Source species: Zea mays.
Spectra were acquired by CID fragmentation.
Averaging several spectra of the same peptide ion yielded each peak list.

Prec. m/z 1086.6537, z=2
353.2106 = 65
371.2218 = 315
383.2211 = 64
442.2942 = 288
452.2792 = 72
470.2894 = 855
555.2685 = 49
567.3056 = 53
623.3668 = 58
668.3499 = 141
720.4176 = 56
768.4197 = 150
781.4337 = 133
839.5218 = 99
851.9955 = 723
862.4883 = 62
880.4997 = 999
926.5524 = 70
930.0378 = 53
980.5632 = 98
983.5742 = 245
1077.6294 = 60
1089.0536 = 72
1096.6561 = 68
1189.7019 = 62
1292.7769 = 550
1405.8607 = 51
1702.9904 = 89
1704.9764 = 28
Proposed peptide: IVTGVPEAIPVIGSPLVELLR (high)
Elemental formula: C101H174N24O28
Calculated mass: 2171.2929 Da
Share of listed intensity explained: 86%
Source protein: Cytochrome b6 (petB, P05642)
Residues: 150-170
Order not fixed by the main ion series: I1-V2, P6-A8, P10-V11, P15-R21
Peak assignments: b4-H2O = 353.2106, b4 = 371.2218, a5 = 442.2942, b5-H2O = 452.2792, b5 = 470.2894, y7 = 839.5218, y16^2 = 851.9955, b9-H2O = 862.4883, b9 = 880.4997, y8 = 926.5524, y18^2 = 930.0378, y19^2 = 980.5632, y9 = 983.5742, precursor-H2O^2 = 1077.6294, y10 = 1096.6561, b12 = 1189.7019, y12 = 1292.7769, y13 = 1405.8607, y16 = 1702.9904